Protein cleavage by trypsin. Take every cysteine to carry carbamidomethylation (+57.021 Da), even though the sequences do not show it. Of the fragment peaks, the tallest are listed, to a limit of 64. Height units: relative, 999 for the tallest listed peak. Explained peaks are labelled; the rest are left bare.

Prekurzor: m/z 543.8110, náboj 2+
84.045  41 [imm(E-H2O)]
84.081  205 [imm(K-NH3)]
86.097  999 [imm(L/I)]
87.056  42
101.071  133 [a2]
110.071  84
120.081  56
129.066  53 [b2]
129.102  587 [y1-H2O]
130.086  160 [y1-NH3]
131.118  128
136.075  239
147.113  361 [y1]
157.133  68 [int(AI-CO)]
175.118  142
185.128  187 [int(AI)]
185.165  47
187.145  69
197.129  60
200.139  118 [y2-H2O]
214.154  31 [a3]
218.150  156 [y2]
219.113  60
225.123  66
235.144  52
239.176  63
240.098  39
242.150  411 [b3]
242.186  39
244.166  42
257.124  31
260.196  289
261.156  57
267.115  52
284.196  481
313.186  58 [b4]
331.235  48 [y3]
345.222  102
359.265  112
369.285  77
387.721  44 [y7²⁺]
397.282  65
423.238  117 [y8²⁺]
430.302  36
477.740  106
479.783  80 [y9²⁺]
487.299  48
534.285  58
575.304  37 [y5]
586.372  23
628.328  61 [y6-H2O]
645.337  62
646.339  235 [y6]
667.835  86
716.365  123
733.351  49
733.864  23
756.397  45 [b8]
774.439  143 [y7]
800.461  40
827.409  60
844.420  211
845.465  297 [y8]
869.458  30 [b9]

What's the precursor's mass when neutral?
1085.607 Da, the result of (m/z minus 1.00728) times 2.

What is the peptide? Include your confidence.
1) GAIAKADELAK | almost certain

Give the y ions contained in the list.
y1, y2, y3, y5, y6, y7, y8 and y9.

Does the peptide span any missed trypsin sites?
Number missed: 1, directly after K5.

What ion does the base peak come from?
At m/z 86.097: imm(L/I), corresponding to the immonium ion of leucine or isoleucine.